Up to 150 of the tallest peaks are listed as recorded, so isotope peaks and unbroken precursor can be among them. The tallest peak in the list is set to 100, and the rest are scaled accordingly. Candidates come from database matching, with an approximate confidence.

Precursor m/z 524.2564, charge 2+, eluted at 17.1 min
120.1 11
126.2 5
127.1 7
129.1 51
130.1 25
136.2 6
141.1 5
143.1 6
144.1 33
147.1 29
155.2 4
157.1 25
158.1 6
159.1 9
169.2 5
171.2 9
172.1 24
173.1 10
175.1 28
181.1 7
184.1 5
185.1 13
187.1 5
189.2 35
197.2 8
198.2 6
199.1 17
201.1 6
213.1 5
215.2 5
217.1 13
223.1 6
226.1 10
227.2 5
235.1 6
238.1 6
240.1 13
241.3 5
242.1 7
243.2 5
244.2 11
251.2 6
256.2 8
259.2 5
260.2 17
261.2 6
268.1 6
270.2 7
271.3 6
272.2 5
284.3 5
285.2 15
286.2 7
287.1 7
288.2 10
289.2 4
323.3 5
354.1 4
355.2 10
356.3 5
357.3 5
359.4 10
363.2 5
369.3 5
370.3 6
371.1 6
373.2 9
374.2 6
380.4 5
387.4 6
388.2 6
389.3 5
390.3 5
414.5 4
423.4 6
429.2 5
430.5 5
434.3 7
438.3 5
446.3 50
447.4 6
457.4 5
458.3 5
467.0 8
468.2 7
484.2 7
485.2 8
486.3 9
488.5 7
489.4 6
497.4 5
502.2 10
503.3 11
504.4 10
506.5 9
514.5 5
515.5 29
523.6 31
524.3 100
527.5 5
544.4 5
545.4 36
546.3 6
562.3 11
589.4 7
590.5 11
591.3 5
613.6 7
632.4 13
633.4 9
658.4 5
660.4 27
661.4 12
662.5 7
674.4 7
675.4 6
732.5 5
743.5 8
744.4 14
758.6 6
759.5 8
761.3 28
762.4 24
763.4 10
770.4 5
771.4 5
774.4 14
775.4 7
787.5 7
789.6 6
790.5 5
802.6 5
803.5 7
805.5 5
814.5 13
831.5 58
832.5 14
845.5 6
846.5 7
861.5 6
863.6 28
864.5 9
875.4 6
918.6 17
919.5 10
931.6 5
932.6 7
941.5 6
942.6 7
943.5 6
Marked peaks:
831.5	y_8
446.3	y_4
545.4	y_5
189.2	a_2
515.5	precursor-H2O^2+
175.1	y_1
660.4	y_6
157.1	y_1-H2O
199.1	b_2-H2O
774.4	y_7
832.5	y_8 isotope
217.1	b_2
661.4	y_6 isotope
288.2	y_2
359.4	y_3
256.2	b_3-H2O
485.2	b_5-H2O
270.2	y_2-H2O
932.6	y_9
775.4	y_7 isotope
447.4	y_4 isotope
546.3	y_5 isotope
388.2	b_4
Likeliest peptide: DTGNDVSAIR
Assignment confidence: high
Other contenders: -
Elemental formula: C41H70N14O18
Matched intensity: 27%
Cleavages seen: 9 of 9
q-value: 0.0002
From protein: Translation initiation factor IF-2 (infB, P57458)
Position in protein: 356-365
Order taken from the database: none

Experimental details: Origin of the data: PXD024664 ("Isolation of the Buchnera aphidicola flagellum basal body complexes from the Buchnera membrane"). The sample is from Buchnera aphidicola str. APS (Acyrthosiphon pisum). The sample: strain: APS (symbiont of Acyrthosiphon pisum); material: Buchnera cells isolated from pea aphids; host: Acyrthosiphon pisum line LSR1, 4th instar. The peptides result from digestion with trypsin. For these measurements the instrument was Orbitrap Fusion. Fragments were measured at unit resolution, so match them within 0.5 m/z.